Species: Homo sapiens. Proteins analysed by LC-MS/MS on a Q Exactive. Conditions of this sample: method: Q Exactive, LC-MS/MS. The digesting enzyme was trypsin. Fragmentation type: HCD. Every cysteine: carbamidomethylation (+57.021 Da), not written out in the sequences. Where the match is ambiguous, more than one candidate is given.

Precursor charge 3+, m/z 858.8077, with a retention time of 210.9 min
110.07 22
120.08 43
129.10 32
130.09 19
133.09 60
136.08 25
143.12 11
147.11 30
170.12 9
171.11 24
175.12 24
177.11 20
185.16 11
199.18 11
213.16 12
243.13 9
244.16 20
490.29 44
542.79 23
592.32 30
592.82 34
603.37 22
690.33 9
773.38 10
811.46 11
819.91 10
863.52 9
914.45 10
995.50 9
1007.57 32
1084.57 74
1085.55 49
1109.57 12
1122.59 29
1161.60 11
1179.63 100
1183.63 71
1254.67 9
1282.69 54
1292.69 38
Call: GILERLESGEVVIGDGSFLITLEK
Confidence: 99%
Also possible: none
Chemical formula: C115H192N28O38
Backbone bonds with an ion: 12 of 23
Taxon: Homo sapiens
Peak identities:
110.07 22 ?
120.08 43 Imm-F
129.10 32 y(1)-H2O+
130.09 19 y(1)-NH3+
133.09 60 ?
136.08 25 ?
143.12 11 a(2)+
147.11 30 y(1)+
170.12 9 ?
171.11 24 b(2)+
175.12 24 ?
177.11 20 ?
185.16 11 internal-VI-CO
199.18 11 ?
213.16 12 internal-VI
243.13 9 internal-LE
244.16 20 ?
490.29 44 y(4)+
542.79 23 b(10)++
592.32 30 b(11)++
592.82 34 b(11)++ isotope
603.37 22 y(5)+
690.33 9 ?
773.38 10 ?
811.46 11 b(7)+
819.91 10 ?
863.52 9 y(7)+
914.45 10 ?
995.50 9 ?
1007.57 32 y(9)+
1084.57 74 b(10)+
1085.55 49 ?
1109.57 12 ?
1122.59 29 y(10)+
1161.60 11 y(11)-H2O+
1179.63 100 y(11)+
1183.63 71 b(11)+
1254.67 9 ?
1282.69 54 b(12)+
1292.69 38 y(12)+